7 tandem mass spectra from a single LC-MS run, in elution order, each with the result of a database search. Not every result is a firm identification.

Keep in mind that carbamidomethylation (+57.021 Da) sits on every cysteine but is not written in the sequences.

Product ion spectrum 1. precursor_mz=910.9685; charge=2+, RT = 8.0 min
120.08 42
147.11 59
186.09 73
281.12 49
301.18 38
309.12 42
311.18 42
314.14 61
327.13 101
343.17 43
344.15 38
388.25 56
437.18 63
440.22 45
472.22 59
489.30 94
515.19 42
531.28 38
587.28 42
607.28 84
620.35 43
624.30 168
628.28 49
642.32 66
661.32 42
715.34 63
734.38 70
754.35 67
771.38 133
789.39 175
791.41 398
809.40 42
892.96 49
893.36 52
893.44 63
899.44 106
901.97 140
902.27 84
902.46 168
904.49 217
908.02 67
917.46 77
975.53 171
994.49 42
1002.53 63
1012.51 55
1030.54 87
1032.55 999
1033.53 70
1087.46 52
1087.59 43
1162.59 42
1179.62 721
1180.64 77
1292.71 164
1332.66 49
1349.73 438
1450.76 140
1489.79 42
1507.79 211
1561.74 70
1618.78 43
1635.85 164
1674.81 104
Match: GQQGTGLFGALGNMTGAIK (0.99)
Chemical formula: C78H129N23O25S | Theoretical neutral mass: 1819.9251 Da | Backbone bonds with an ion: 16 of 18
Labelled peaks:
120.08 42 F immonium
147.11 59 y1
186.09 73 b2
281.12 49 ?
301.18 38 ?
309.12 42 ?
311.18 42 ?
314.14 61 b3
327.13 101 ?
343.17 43 ?
344.15 38 ?
388.25 56 y4
437.18 63 ?
440.22 45 ?
472.22 59 b5
489.30 94 y5
515.19 42 ?
531.28 38 ?
587.28 42 ?
607.28 84 ?
620.35 43 y6
624.30 168 b7-18
628.28 49 ?
642.32 66 b7
661.32 42 ?
715.34 63 ?
734.38 70 y7
754.35 67 ?
771.38 133 b8-18
789.39 175 b8
791.41 398 y8
809.40 42 ?
892.96 49 ?
893.36 52 ?
893.44 63 ?
899.44 106 b10-18
901.97 140 p-18^2
902.27 84 ?
902.46 168 p-17^2
904.49 217 y9
908.02 67 ?
917.46 77 b10
975.53 171 y10
994.49 42 ?
1002.53 63 a11
1012.51 55 b11-18
1030.54 87 b11
1032.55 999 y11
1033.53 70 ?
1087.46 52 ?
1087.59 43 ?
1162.59 42 y12-17
1179.62 721 y12
1180.64 77 ?
1292.71 164 y13
1332.66 49 b14
1349.73 438 y14
1450.76 140 y15
1489.79 42 y16-18
1507.79 211 y16
1561.74 70 b17
1618.78 43 ?
1635.85 164 y17
1674.81 104 b18

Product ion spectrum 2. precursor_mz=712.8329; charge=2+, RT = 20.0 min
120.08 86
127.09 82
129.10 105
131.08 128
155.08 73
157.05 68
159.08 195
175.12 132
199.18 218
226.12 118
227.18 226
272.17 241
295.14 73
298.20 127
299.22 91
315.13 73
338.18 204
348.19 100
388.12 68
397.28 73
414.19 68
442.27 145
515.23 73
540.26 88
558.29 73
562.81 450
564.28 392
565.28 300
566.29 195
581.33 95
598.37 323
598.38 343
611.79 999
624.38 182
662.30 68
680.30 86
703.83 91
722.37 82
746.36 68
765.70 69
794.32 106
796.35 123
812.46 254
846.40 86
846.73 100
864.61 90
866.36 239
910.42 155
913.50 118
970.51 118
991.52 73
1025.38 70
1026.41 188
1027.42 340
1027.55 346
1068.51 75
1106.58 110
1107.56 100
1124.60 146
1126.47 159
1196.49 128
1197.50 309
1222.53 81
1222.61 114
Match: AMPGGTTSGIIS(ph)PR (0.98)
Chemical formula: C56H98N17O22PS | Theoretical neutral mass: 1423.6531 Da | Backbone bonds with an ion: 6 of 13
Labelled peaks:
120.08 86 ?
127.09 82 ?
129.10 105 ?
131.08 128 ?
155.08 73 ?
157.05 68 ?
159.08 195 ?
175.12 132 y1
199.18 218 ?
226.12 118 ?
227.18 226 ?
272.17 241 y2
295.14 73 ?
298.20 127 ?
299.22 91 ?
315.13 73 ?
338.18 204 ?
348.19 100 ?
388.12 68 ?
397.28 73 ?
414.19 68 ?
442.27 145 ?
515.23 73 b6
540.26 88 ?
558.29 73 ?
562.81 450 y12-98^2
564.28 392 ?
565.28 300 ?
566.29 195 ?
581.33 95 ?
598.37 323 ?
598.38 343 ?
611.79 999 y12^2
624.38 182 y6-98
662.30 68 ?
680.30 86 ?
703.83 91 p-18^2
722.37 82 y6
746.36 68 ?
765.70 69 ?
794.32 106 ?
796.35 123 ?
812.46 254 y8-98
846.40 86 ?
846.73 100 ?
864.61 90 ?
866.36 239 ?
910.42 155 y8
913.50 118 y9-98
970.51 118 ?
991.52 73 ?
1025.38 70 ?
1026.41 188 ?
1027.42 340 ?
1027.55 346 y11-98
1068.51 75 y10
1106.58 110 ?
1107.56 100 ?
1124.60 146 y12-98
1126.47 159 ?
1196.49 128 ?
1197.50 309 ?
1222.53 81 ?
1222.61 114 y12

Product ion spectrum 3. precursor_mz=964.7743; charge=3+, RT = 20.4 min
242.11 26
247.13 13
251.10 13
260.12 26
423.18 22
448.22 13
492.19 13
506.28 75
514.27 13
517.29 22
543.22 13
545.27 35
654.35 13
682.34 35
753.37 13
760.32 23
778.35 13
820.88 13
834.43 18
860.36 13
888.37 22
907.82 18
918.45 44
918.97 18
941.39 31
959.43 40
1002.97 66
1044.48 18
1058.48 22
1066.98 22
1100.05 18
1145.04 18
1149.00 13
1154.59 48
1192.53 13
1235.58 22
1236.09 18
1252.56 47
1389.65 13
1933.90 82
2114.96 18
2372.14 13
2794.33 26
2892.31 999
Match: TSAYSSYQAPAPAAHHPPAQVSS(ph)PSFR (0.75); else TSAYSSYQAPAPAAHHPPAQVS(ph)SPSFR (0.10)
Too few site-determining ions to place the modification firmly.
Labelled peaks (first sequence):
242.11 26 b3-18
247.13 13 ?
251.10 13 ?
260.12 26 b3
423.18 22 b4
448.22 13 ?
492.19 13 ?
506.28 75 y4
514.27 13 ?
517.29 22 ?
543.22 13 ?
545.27 35 ?
654.35 13 ?
682.34 35 ?
753.37 13 ?
760.32 23 b7
778.35 13 ?
820.88 13 b16^2
834.43 18 y16-98^2
860.36 13 ?
888.37 22 b8
907.82 18 ?
918.45 44 y18-98^2
918.97 18 ?
941.39 31 b9-18
959.43 40 b9
1002.97 66 y19^2
1044.48 18 ?
1058.48 22 y9
1066.98 22 y20^2
1100.05 18 ?
1145.04 18 b23-98^2
1149.00 13 ?
1154.59 48 y11-98
1192.53 13 ?
1235.58 22 y23^2
1236.09 18 ?
1252.56 47 y11
1389.65 13 y12
1933.90 82 y18
2114.96 18 b21-18
2372.14 13 y23-98
2794.33 26 ?
2892.31 999 p

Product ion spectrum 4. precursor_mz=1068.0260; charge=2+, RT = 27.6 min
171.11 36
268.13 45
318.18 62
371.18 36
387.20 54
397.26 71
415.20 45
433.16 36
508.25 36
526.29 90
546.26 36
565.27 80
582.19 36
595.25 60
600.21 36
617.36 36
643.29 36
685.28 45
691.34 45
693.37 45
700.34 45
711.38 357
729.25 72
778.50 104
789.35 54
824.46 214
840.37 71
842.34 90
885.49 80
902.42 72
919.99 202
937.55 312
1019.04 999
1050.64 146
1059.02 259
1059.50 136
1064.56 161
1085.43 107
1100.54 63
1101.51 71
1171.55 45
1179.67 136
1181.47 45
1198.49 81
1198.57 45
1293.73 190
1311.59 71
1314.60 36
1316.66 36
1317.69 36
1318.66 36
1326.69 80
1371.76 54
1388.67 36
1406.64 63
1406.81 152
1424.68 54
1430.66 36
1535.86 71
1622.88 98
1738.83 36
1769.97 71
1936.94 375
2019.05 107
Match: TPS(ph)FSELNEILLGQEHLK (0.85); else T(ph)PSFSELNEILLGQEHLK (0.15)
Too few site-determining ions to place the modification firmly.
Chemical formula: C92H148N23O33P | Theoretical neutral mass: 2134.0348 Da | Backbone bonds with an ion: 13 of 17
Labelled peaks (first sequence):
171.11 36 a2
268.13 45 b3-98
318.18 62 ?
371.18 36 ?
387.20 54 ?
397.26 71 y3
415.20 45 b4-98
433.16 36 ?
508.25 36 ?
526.29 90 y4
546.26 36 ?
565.27 80 ?
582.19 36 b5-18
595.25 60 ?
600.21 36 b5
617.36 36 ?
643.29 36 ?
685.28 45 ?
691.34 45 ?
693.37 45 y6-18
700.34 45 ?
711.38 357 y6
729.25 72 b6
778.50 104 ?
789.35 54 ?
824.46 214 y7
840.37 71 ?
842.34 90 b7
885.49 80 y15^2
902.42 72 ?
919.99 202 y16-98^2
937.55 312 y8
1019.04 999 p-98^2
1050.64 146 y9
1059.02 259 p-18^2
1059.50 136 p-17^2
1064.56 161 ?
1085.43 107 b9
1100.54 63 b10-98
1101.51 71 ?
1171.55 45 ?
1179.67 136 y10
1181.47 45 b10-17
1198.49 81 b10
1198.57 45 ?
1293.73 190 y11
1311.59 71 b11
1314.60 36 ?
1316.66 36 ?
1317.69 36 ?
1318.66 36 ?
1326.69 80 b12-98
1371.76 54 ?
1388.67 36 ?
1406.64 63 b12-18
1406.81 152 y12
1424.68 54 b12
1430.66 36 ?
1535.86 71 y13
1622.88 98 y14
1738.83 36 b15
1769.97 71 y15
1936.94 375 y16
2019.05 107 ?

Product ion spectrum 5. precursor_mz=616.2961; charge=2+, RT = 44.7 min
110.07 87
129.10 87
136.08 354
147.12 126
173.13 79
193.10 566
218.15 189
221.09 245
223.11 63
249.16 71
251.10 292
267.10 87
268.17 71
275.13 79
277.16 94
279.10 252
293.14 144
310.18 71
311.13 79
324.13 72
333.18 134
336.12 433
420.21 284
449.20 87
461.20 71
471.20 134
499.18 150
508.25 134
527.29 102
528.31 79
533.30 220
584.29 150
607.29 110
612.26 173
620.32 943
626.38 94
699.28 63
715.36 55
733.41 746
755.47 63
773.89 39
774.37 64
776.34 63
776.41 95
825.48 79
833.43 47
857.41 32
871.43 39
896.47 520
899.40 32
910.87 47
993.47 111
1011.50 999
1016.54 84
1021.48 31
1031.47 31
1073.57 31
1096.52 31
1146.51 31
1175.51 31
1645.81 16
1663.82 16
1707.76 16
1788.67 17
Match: GYDYLSISDAK (0.99)
Chemical formula: C55H82N12O20 | Theoretical neutral mass: 1230.5768 Da | Backbone bonds with an ion: 9 of 10
Labelled peaks:
110.07 87 ?
129.10 87 ?
136.08 354 Y immonium
147.12 126 y1
173.13 79 ?
193.10 566 a2
218.15 189 y2
221.09 245 b2
223.11 63 ?
249.16 71 ?
251.10 292 int. YD-28
267.10 87 ?
268.17 71 ?
275.13 79 ?
277.16 94 ?
279.10 252 int. YD
293.14 144 ?
310.18 71 ?
311.13 79 ?
324.13 72 ?
333.18 134 y3
336.12 433 b3
420.21 284 y4
449.20 87 ?
461.20 71 ?
471.20 134 ?
499.18 150 b4
508.25 134 ?
527.29 102 ?
528.31 79 ?
533.30 220 y5
584.29 150 ?
607.29 110 p-18^2
612.26 173 b5
620.32 943 y6
626.38 94 ?
699.28 63 ?
715.36 55 ?
733.41 746 y7
755.47 63 ?
773.89 39 ?
774.37 64 ?
776.34 63 ?
776.41 95 ?
825.48 79 ?
833.43 47 ?
857.41 32 ?
871.43 39 ?
896.47 520 y8
899.40 32 b8
910.87 47 ?
993.47 111 y9-18
1011.50 999 y9
1016.54 84 ?
1021.48 31 ?
1031.47 31 ?
1073.57 31 ?
1096.52 31 ?
1146.51 31 ?
1175.51 31 ?
1645.81 16 ?
1663.82 16 ?
1707.76 16 ?
1788.67 17 ?

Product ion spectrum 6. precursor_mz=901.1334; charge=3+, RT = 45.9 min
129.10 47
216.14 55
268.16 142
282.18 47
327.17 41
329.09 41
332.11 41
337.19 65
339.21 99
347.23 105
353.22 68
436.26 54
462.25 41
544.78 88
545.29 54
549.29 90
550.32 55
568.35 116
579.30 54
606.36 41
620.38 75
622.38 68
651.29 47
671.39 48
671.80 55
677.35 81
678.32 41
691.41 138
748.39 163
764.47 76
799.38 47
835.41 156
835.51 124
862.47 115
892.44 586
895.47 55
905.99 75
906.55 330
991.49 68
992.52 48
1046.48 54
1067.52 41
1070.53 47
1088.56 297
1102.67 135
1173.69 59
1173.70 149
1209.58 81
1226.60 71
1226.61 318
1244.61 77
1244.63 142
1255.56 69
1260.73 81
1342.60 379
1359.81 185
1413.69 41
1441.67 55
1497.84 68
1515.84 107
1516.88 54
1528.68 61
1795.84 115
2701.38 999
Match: SKPIAAPVAAPVASVSS(ph)PVGSAQSDSLK (0.99)
Chemical formula: C114H194N31O42P | Theoretical neutral mass: 2700.3735 Da | Backbone bonds with an ion: 19 of 27
Labelled peaks:
129.10 47 ?
216.14 55 b2
268.16 142 int. APV
282.18 47 int. PIA
327.17 41 ?
329.09 41 ?
332.11 41 ?
337.19 65 ?
339.21 99 int. AAPV
347.23 105 y3
353.22 68 int. PIAA
436.26 54 ?
462.25 41 y4
544.78 88 y11^2
545.29 54 ?
549.29 90 y5
550.32 55 ?
568.35 116 b6
579.30 54 y12-98^2
606.36 41 ?
620.38 75 ?
622.38 68 ?
651.29 47 ?
671.39 48 b15-18^2
671.80 55 y13^2
677.35 81 y6
678.32 41 ?
691.41 138 ?
748.39 163 y7
764.47 76 b8
799.38 47 ?
835.41 156 y8
835.51 124 b9
862.47 115 ?
892.44 586 y9
895.47 55 p-17^3
905.99 75 ?
906.55 330 b10
991.49 68 y10
992.52 48 ?
1046.48 54 ?
1067.52 41 y22^2
1070.53 47 y11-18
1088.56 297 y11
1102.67 135 b12
1173.69 59 ?
1173.70 149 b13
1209.58 81 ?
1226.60 71 ?
1226.61 318 ?
1244.61 77 y13-98
1244.63 142 ?
1255.56 69 y12
1260.73 81 b14
1342.60 379 y13
1359.81 185 b15
1413.69 41 ?
1441.67 55 y14
1497.84 68 ?
1515.84 107 b17-98
1516.88 54 ?
1528.68 61 y15
1795.84 115 y18
2701.38 999 p

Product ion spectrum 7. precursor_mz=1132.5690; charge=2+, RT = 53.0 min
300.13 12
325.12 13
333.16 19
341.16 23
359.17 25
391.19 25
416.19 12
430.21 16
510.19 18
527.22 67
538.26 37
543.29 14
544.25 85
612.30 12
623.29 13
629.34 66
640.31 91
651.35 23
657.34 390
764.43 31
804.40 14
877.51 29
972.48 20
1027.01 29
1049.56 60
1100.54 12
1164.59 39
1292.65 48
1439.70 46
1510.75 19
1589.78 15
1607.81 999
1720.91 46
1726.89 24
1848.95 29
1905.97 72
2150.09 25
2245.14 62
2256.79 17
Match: NPFGQIPAFQDGDLLLFESR (0.99)
Chemical formula: C104H154N26O31 | Theoretical neutral mass: 2263.1273 Da | Backbone bonds with an ion: 16 of 19
Labelled peaks:
300.13 12 ?
325.12 13 ?
333.16 19 ?
341.16 23 b3-18
359.17 25 b3
391.19 25 y3
416.19 12 b4
430.21 16 int. PFGQ
510.19 18 ?
527.22 67 b5-17
538.26 37 y4
543.29 14 int. PFGQI
544.25 85 b5
612.30 12 ?
623.29 13 ?
629.34 66 a6
640.31 91 b6-17
651.35 23 y5
657.34 390 b6
764.43 31 y6
804.40 14 y14^2
877.51 29 y7
972.48 20 b9
1027.01 29 y18^2
1049.56 60 y9
1100.54 12 b10
1164.59 39 y10
1292.65 48 y11
1439.70 46 y12
1510.75 19 y13
1589.78 15 y14-18
1607.81 999 y14
1720.91 46 y15
1726.89 24 b16
1848.95 29 y16
1905.97 72 y17
2150.09 25 y19
2245.14 62 ?
2256.79 17 ?

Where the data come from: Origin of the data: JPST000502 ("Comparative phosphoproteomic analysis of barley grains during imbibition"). The sample: organism: Hordeum vulgare; strain: Golden Promise; material: embryo; extract: phosphopeptide enrichment (HAMMOC, titania). The protein sample was treated with trypsin for digestion. Mass spectrometer used: TripleTOF 5600.